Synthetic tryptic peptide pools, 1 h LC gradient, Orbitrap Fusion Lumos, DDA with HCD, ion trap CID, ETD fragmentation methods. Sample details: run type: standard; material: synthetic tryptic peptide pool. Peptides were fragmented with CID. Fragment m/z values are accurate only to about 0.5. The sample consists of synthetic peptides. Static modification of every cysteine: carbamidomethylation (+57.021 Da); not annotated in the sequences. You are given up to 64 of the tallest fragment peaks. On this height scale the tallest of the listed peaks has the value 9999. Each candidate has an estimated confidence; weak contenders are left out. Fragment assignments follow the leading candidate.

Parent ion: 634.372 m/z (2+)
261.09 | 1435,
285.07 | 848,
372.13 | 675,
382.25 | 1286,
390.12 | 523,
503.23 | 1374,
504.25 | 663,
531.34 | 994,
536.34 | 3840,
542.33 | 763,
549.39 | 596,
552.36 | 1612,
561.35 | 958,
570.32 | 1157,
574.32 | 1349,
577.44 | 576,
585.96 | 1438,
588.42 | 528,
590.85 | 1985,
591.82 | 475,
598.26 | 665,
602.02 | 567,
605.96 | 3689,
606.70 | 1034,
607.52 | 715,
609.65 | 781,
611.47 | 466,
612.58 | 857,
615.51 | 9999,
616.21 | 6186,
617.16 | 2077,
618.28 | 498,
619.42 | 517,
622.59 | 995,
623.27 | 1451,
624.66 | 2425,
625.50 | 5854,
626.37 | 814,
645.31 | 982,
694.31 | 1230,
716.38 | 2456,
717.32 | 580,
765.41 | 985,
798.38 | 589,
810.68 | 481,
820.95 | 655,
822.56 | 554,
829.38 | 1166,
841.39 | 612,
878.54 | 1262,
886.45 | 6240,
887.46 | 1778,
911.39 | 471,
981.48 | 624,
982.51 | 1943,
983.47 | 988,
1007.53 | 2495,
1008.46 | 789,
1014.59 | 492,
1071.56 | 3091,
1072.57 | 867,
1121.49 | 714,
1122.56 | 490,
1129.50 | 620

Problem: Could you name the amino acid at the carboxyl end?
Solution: The residue is lysine (K).

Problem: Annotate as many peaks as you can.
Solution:
m/z 261.09: y2 +NK
m/z 390.12: y3 +E
m/z 503.23: y4 +L
m/z 574.32: y5 +A
m/z 645.31: y6 +A
m/z 716.38: y7 +A
m/z 829.38: y8 +L
m/z 886.45: y9 +G
m/z 1014.59: y10 +K
m/z 1071.56: y11 +G
m/z 536.34: y11++
m/z 585.96: y12++ +V
m/z 382.25: b4
m/z 552.36: b6 +GL
m/z 623.27: b7 +A
m/z 694.31: b8 +A
m/z 765.41: b9 +A
m/z 878.54: b10 +L
m/z 1007.53: b11 +E
m/z 1121.49: b12 +N
m/z 561.35: b12++
m/z 372.13: y3-H2O
m/z 625.50: precursor-H2O++
m/z 717.32: y7 isotope
m/z 887.46: y9 isotope
m/z 1008.46: b11 isotope
m/z 1072.57: y11 isotope
m/z 1122.56: b12 isotope

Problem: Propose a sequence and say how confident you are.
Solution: PVGKGLAAALENK - confident

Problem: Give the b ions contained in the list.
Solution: b4, b6, b7, b8, b9, b10, b11 and b12.